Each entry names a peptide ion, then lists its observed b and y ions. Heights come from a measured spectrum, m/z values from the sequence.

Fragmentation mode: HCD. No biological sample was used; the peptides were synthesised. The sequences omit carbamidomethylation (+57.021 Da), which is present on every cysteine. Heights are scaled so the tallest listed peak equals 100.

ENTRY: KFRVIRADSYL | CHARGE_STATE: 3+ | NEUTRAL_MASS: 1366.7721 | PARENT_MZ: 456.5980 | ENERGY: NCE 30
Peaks
- Mz 132.102 Int 53 = y1
- Mz 295.165 Int 3 = y2
- Mz 400.766 Int 3 = b6^2
- Mz 432.272 Int 1 = b3
- Mz 493.798 Int 45 = b8^2
- Mz 537.314 Int 73 = b9^2
- Mz 618.846 Int 100 = b10^2
- Mz 620.346 Int 9 = y10^2

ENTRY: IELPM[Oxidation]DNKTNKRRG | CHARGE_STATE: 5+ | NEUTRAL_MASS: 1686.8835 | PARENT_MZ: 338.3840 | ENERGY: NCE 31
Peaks
- Mz 232.140 Int 10 = y2
- Mz 243.134 Int 90 = b2
- Mz 315.693 Int 17 = y5^2
- Mz 325.193 Int 41 = y8^3
- Mz 356.218 Int 25 = b3
- Mz 363.535 Int 10 = y9^3
- Mz 366.217 Int 75 = y6^2
- Mz 388.242 Int 10 = y3
- Mz 430.265 Int 57 = y7^2
- Mz 444.898 Int 63 = y11^3
- Mz 487.286 Int 100 = y8^2
- Mz 544.800 Int 96 = y9^2
- Mz 600.306 Int 49 = b5
- Mz 618.317 Int 24 = y10^2

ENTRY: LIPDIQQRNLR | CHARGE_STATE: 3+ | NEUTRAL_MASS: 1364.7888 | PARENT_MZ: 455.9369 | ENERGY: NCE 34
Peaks
- Mz 175.119 Int 18 = y1
- Mz 227.175 Int 7 = b2
- Mz 288.203 Int 1 = y2
- Mz 343.706 Int 1 = y5^2
- Mz 402.246 Int 1 = y3
- Mz 407.736 Int 2 = y6^2
- Mz 464.278 Int 41 = y7^2
- Mz 521.791 Int 26 = y8^2
- Mz 570.318 Int 100 = y9^2

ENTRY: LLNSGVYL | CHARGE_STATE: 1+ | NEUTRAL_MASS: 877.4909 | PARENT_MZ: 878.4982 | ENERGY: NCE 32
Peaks
- Mz 132.102 Int 1 = y1
- Mz 227.175 Int 77 = b2
- Mz 295.165 Int 100 = y2
- Mz 341.218 Int 73 = b3
- Mz 394.234 Int 4 = y3
- Mz 428.250 Int 25 = b4
- Mz 485.272 Int 66 = b5
- Mz 584.340 Int 52 = b6
- Mz 652.330 Int 5 = y6
- Mz 747.404 Int 14 = b7
- Mz 765.414 Int 3 = y7

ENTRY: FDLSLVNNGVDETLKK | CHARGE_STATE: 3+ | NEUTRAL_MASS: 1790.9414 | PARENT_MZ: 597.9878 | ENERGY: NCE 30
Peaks
- Mz 147.113 Int 28 = y1
- Mz 263.103 Int 100 = b2
- Mz 275.208 Int 14 = y2
- Mz 376.187 Int 13 = b3
- Mz 388.292 Int 4 = y3
- Mz 463.219 Int 10 = b4
- Mz 489.340 Int 8 = y4
- Mz 502.275 Int 9 = y9^2
- Mz 559.296 Int 31 = y10^2
- Mz 576.303 Int 5 = b5
- Mz 608.830 Int 49 = y11^2
- Mz 618.382 Int 10 = y5
- Mz 665.372 Int 52 = y12^2
- Mz 675.371 Int 5 = b6
- Mz 708.888 Int 92 = y13^2
- Mz 733.409 Int 36 = y6
- Mz 765.430 Int 79 = y14^2
- Mz 822.944 Int 36 = y15^2
- Mz 832.477 Int 11 = y7
- Mz 889.499 Int 28 = y8
- Mz 1003.542 Int 18 = y9
- Mz 1117.585 Int 42 = y10
- Mz 1216.653 Int 12 = y11

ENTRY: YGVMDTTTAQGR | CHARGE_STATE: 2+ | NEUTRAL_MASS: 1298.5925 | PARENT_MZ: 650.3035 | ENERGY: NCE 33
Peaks
- Mz 175.119 Int 6 = y1
- Mz 221.092 Int 91 = b2
- Mz 232.140 Int 13 = y2
- Mz 320.160 Int 53 = b3
- Mz 360.199 Int 11 = y3
- Mz 431.236 Int 18 = y4
- Mz 451.201 Int 1 = b4
- Mz 490.727 Int 2 = y9^2
- Mz 532.284 Int 29 = y5
- Mz 540.261 Int 1 = y10^2
- Mz 566.228 Int 4 = b5
- Mz 633.331 Int 38 = y6
- Mz 667.276 Int 1 = b6
- Mz 734.379 Int 69 = y7
- Mz 849.406 Int 98 = y8
- Mz 980.447 Int 100 = y9
- Mz 1079.515 Int 9 = y10
- Mz 1136.536 Int 20 = y11

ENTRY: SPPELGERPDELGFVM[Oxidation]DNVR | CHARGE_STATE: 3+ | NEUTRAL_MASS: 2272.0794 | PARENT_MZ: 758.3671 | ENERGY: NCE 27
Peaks
- Mz 175.119 Int 2 = y1
- Mz 185.092 Int 25 = b2
- Mz 282.145 Int 2 = b3
- Mz 375.184 Int 2 = y6^2
- Mz 388.230 Int 3 = y3
- Mz 411.187 Int 3 = b4
- Mz 433.722 Int 1 = b8^2
- Mz 448.718 Int 1 = y7^2
- Mz 477.229 Int 1 = y8^2
- Mz 503.257 Int 2 = y4
- Mz 524.271 Int 4 = b5
- Mz 533.771 Int 1 = y9^2
- Mz 581.293 Int 1 = b6
- Mz 604.283 Int 2 = b11^2
- Mz 650.293 Int 4 = y5
- Mz 660.825 Int 2 = b12^2
- Mz 689.336 Int 2 = b13^2
- Mz 704.332 Int 1 = y12^2
- Mz 749.361 Int 7 = y6
- Mz 762.870 Int 2 = b14^2
- Mz 782.383 Int 2 = y13^2
- Mz 812.404 Int 1 = b15^2
- Mz 846.904 Int 1 = y14^2
- Mz 875.415 Int 14 = y15^2
- Mz 896.429 Int 2 = y7
- Mz 931.957 Int 10 = y16^2
- Mz 953.451 Int 5 = y8
- Mz 996.478 Int 9 = y17^2
- Mz 1045.005 Int 100 = y18^2
- Mz 1195.578 Int 2 = y10
- Mz 1320.643 Int 1 = b12
- Mz 1377.664 Int 1 = b13

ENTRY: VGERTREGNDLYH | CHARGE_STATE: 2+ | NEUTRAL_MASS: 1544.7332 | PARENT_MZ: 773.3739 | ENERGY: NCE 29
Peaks
- Mz 156.077 Int 36 = y1
- Mz 319.140 Int 13 = y2
- Mz 414.720 Int 2 = b7^2
- Mz 432.224 Int 16 = y3
- Mz 442.241 Int 4 = b4
- Mz 557.765 Int 100 = b10^2
- Mz 614.307 Int 14 = b11^2
- Mz 630.808 Int 12 = y10^2
- Mz 695.839 Int 31 = b12^2
- Mz 699.390 Int 4 = b6
- Mz 718.315 Int 4 = y6
- Mz 828.432 Int 3 = b7
- Mz 1003.459 Int 2 = y8
- Mz 1104.507 Int 2 = y9
- Mz 1114.524 Int 10 = b10
- Mz 1390.671 Int 2 = b12

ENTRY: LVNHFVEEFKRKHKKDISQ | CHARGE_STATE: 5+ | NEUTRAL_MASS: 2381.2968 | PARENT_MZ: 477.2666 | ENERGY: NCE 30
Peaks
- Mz 147.076 Int 100 = y1
- Mz 213.160 Int 29 = b2
- Mz 232.634 Int 6 = b4^2
- Mz 234.108 Int 32 = y2
- Mz 327.203 Int 4 = b3
- Mz 347.193 Int 4 = y3
- Mz 428.238 Int 3 = y7^2
- Mz 464.262 Int 9 = b4
- Mz 472.281 Int 25 = y11^3
- Mz 509.953 Int 10 = b12^3
- Mz 515.295 Int 27 = y12^3
- Mz 558.309 Int 7 = y13^3
- Mz 590.314 Int 9 = y5
- Mz 591.332 Int 23 = y14^3
- Mz 611.330 Int 10 = b5
- Mz 634.383 Int 9 = y10^2
- Mz 640.355 Int 33 = y15^3
- Mz 679.378 Int 19 = b16^3
- Mz 686.041 Int 45 = y16^3
- Mz 707.917 Int 16 = y11^2
- Mz 710.398 Int 5 = b6
- Mz 724.055 Int 19 = y17^3
- Mz 764.425 Int 25 = b12^2
- Mz 772.439 Int 14 = y12^2
- Mz 836.960 Int 11 = y13^2
- Mz 855.468 Int 8 = y7
- Mz 886.494 Int 7 = y14^2
- Mz 960.029 Int 10 = y15^2

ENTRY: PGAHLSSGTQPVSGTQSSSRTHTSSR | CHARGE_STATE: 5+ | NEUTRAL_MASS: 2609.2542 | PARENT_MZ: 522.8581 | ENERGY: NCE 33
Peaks
- Mz 155.081 Int 8 = b2
- Mz 175.119 Int 8 = y1
- Mz 226.119 Int 7 = b3
- Mz 354.177 Int 6 = b8^2
- Mz 363.178 Int 7 = b4
- Mz 404.701 Int 11 = b9^2
- Mz 445.552 Int 5 = y12^3
- Mz 450.231 Int 5 = y4
- Mz 468.730 Int 26 = b10^2
- Mz 476.262 Int 7 = b5
- Mz 509.755 Int 10 = y9^2
- Mz 553.271 Int 31 = y10^2
- Mz 558.943 Int 30 = y16^3
- Mz 617.300 Int 21 = y11^2
- Mz 635.312 Int 11 = y18^3
- Mz 667.824 Int 10 = y12^2
- Mz 696.335 Int 32 = y13^2
- Mz 739.851 Int 100 = y14^2
- Mz 789.385 Int 17 = y15^2
- Mz 808.395 Int 8 = b9
- Mz 837.911 Int 9 = y16^2
- Mz 936.453 Int 7 = b10

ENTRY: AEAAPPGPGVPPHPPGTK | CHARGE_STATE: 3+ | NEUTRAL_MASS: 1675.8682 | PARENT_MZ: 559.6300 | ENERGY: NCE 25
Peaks
- Mz 147.113 Int 3 = y1
- Mz 201.087 Int 11 = b2
- Mz 272.124 Int 23 = b3
- Mz 343.161 Int 12 = b4
- Mz 415.730 Int 4 = y8^2
- Mz 499.287 Int 4 = y5
- Mz 542.301 Int 1 = y11^2
- Mz 619.338 Int 7 = y13^2
- Mz 667.864 Int 100 = y14^2
- Mz 703.383 Int 6 = y15^2
- Mz 738.902 Int 6 = y16^2
- Mz 748.362 Int 3 = b9
- Mz 830.452 Int 5 = y8

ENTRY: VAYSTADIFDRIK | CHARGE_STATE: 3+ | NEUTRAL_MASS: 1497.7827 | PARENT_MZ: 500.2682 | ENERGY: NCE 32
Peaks
- Mz 147.113 Int 20 = y1
- Mz 171.113 Int 56 = b2
- Mz 260.197 Int 8 = y2
- Mz 334.176 Int 3 = b3
- Mz 339.700 Int 4 = y5^2
- Mz 396.242 Int 9 = y6^2
- Mz 416.298 Int 21 = y3
- Mz 453.756 Int 8 = y7^2
- Mz 489.274 Int 18 = y8^2
- Mz 531.325 Int 18 = y4
- Mz 539.798 Int 42 = y9^2
- Mz 583.314 Int 82 = y10^2
- Mz 664.846 Int 100 = y11^2
- Mz 678.393 Int 55 = y5
- Mz 700.364 Int 69 = y12^2
- Mz 791.477 Int 33 = y6
- Mz 906.504 Int 37 = y7
- Mz 977.541 Int 25 = y8
- Mz 1078.589 Int 15 = y9
- Mz 1165.621 Int 19 = y10